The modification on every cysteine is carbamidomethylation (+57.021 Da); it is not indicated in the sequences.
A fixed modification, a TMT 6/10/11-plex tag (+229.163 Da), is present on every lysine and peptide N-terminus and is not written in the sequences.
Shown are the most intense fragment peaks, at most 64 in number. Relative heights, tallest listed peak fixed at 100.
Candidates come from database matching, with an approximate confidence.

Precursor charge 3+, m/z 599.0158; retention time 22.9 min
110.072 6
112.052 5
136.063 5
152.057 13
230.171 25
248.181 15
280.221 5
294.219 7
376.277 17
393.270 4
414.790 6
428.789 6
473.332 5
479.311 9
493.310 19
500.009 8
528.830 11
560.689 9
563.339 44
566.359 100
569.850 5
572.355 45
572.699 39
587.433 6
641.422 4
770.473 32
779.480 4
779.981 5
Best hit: KPTAEAS(ph)PVK 99%
Mods: phosphorylation on S7; Elemental formula: C69[13C]12H139N15[15N]3O24P; Calculated monoisotopic mass: 1794.0261 Da; Intensity explained: 53%; Bonds covered: 6 of 9; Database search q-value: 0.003; Protein: Uncharacterized protein C15orf39 (C15orf39, Q6ZRI6); Residues the ladder does not order: P2-T3, S7-V9
Explained peaks:
110.072 6 none
112.052 5 none
136.063 5 none
152.057 13 none
230.171 25 whole tag
248.181 15 none
280.221 5 none
294.219 7 b1(2+)
376.277 17 y1
393.270 4 b3(2+)
414.790 6 none
428.789 6 b4(2+)
473.332 5 none
479.311 9 none
493.310 19 b5(2+)
500.009 8 none
528.830 11 b6(2+)
560.689 9 none
563.339 44 b7-H3PO4(2+)
566.359 100 precursor-H3PO4(3+)
569.850 5 none
572.355 45 none
572.699 39 none
587.433 6 b1
641.422 4 y4-H3PO4
770.473 32 none
779.480 4 none
779.981 5 none

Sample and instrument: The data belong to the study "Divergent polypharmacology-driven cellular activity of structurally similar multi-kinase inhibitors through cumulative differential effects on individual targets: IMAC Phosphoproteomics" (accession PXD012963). Species: Homo sapiens. The study compares two structurally related multi-kinase inhibitors, foretinib and cabozantinib, in lung cancer cells to explain their different anticancer activity. This dataset holds IMAC phosphoproteomics of H1155 cells treated with either drug or DMSO in duplicate, with all six samples combined in one TMT 6-plex pool and split into fractions. Conditions of this sample: strain: NCI-H1155; material: cells; health: lung cancer cell line; dose: 1 µM; time: 3 h; extract: IMAC phosphopeptide enrichment; tmt channels: DMSO vehicle, foretinib, cabozantinib (duplicates each). The enzyme used for digestion was trypsin. The experiment used Q Exactive as its mass spectrometer.